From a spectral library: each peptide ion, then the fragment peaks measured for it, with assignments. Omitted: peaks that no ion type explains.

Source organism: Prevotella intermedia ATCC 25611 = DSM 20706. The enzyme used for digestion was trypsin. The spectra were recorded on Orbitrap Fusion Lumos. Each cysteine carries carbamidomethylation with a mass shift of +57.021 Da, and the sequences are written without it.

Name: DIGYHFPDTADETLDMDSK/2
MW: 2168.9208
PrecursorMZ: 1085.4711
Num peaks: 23
110.07 42 immonium H
120.08 13 immonium F
129.10 12 y1-H2O
136.08 35 immonium Y
147.11 18 y1
216.13 15 y2-H2O
229.12 13 b2
234.14 36 y2
286.14 22 b3
301.13 14 int. YH
349.17 23 y3
358.15 17 int. GYH
480.21 24 y4
558.27 45 a5
586.26 67 b5
595.24 29 y5
705.33 33 a6
733.33 55 b6
945.41 18 b8
1225.52 24 y11
1437.60 100 y13
1584.67 20 y14
1585.67 25 y14 M+1
Estimated confidence: confident, 99%

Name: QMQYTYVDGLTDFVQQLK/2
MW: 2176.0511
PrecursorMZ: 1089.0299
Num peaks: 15
129.10 27 y1-H2O
136.08 26 immonium Y
243.08 69 b2-NH3
260.11 59 b2
370.15 60 b3-H2O
371.14 100 b3-NH3
388.16 70 b3
499.29 37 y4-NH3
516.32 59 y4
978.52 80 y8
1148.63 88 y10
1263.66 85 y11
1362.72 61 y12
1525.79 47 y13
1626.84 36 y14
Estimated confidence: confident, 99%

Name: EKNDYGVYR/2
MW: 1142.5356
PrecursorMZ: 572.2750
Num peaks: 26
84.08 6 immonium K-NH3
102.05 3 a1
136.08 10 immonium Y
158.09 5 y1-NH3
175.12 21 y1
240.13 53 b2-H2O
258.15 3 b2
321.16 6 y2-NH3
338.18 16 y2
354.18 5 b3-H2O
355.16 3 b3-NH3
372.19 7 b3
437.25 6 y3
469.20 9 b4-H2O
487.22 3 b4
494.27 50 y4
499.24 3 y8-NH3^2
507.76 22 y8^2
563.27 27 prec-H2O^2
632.27 4 b5-H2O
640.31 3 y5-NH3
657.34 55 y5
772.36 44 y6
868.39 3 y7-H2O
869.38 7 y7-NH3
886.41 100 y7
Estimated confidence: confident, 99%

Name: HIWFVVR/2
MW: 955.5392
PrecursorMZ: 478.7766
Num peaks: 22
86.10 8 immonium L/I
110.07 65 immonium H
120.08 3 immonium F
171.15 2 int. VV-CO
175.12 14 y1
199.14 2 int. VV
223.16 84 a2
251.15 33 b2
257.16 5 y2-NH3
300.17 1 int. IW
306.16 2 int. WF-CO
334.15 7 int. WF
356.23 3 y3-NH3
419.22 4 b3-H2O
433.22 3 int. WFV
437.23 2 b3
447.24 2 int. IWF
520.32 13 y4
584.29 2 b4
689.38 4 y5-NH3
706.40 100 y5
819.49 37 y6
Estimated confidence: confident, 99%

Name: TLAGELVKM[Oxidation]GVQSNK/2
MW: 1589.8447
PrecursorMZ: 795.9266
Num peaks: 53
129.10 23 y1-H2O
147.11 10 y1
187.14 98 a2
215.14 62 b2
258.11 15 int. AGE
261.16 18 y2
286.18 17 b3
300.15 10 int. GEL
343.20 11 b4
348.19 28 y3
371.19 12 int. LAGE
399.22 6 int. GELV
432.23 7 int. VKM[Oxidation]G
444.24 9 a5
458.24 5 y4-H2O
459.22 9 y4-NH3
472.24 21 b5
476.25 17 y4
567.31 25 b6-H2O
575.31 5 y5
585.32 21 b6
621.35 17 y12-CH4SO^2
632.33 26 y6
653.34 15 y12^2
656.86 33 y13-CH4SO^2
666.38 9 b7-H2O
684.39 10 b7
688.86 51 y13^2
715.37 23 y7-CH4SO
745.40 9 y14^2
763.93 100 prec-CH4SO^2
779.37 23 y7
786.92 13 prec-H2O^2
843.47 35 y8-CH4SO
890.44 7 y8-NH3
895.52 5 b9-CH4SO
907.46 53 y8
942.53 24 y9-CH4SO
959.51 5 b9
989.50 6 y9-NH3
1006.53 28 y9
1016.54 5 b10
1055.62 21 y10-CH4SO
1115.62 7 b11
1119.61 21 y10
1184.65 6 y11-CH4SO
1241.68 19 y12-CH4SO
1243.67 8 b12
1248.65 7 y11
1305.68 21 y12
1312.71 23 y13-CH4SO
1359.70 6 y13-NH3
1376.71 31 y13
Estimated confidence: confident, 99%

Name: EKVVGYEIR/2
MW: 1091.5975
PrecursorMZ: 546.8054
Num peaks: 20
84.08 2 immonium K-NH3
86.10 4 immonium L/I
136.08 2 immonium Y
158.09 1 y1-NH3
175.12 9 y1
240.14 5 b2-H2O
241.12 6 b2-NH3
258.15 35 b2
288.20 2 y2
329.22 2 a3
340.19 2 b3-NH3
350.14 1 int. GYE
357.22 30 b3
428.29 2 a4
439.26 1 b4-NH3
456.29 3 b4
463.22 1 int. GYEI
637.34 41 y5
736.40 83 y6
835.47 100 y7
Estimated confidence: fairly confident, 85%
Lower-ranked matches: EKVVGEYIR, doubtful, 15%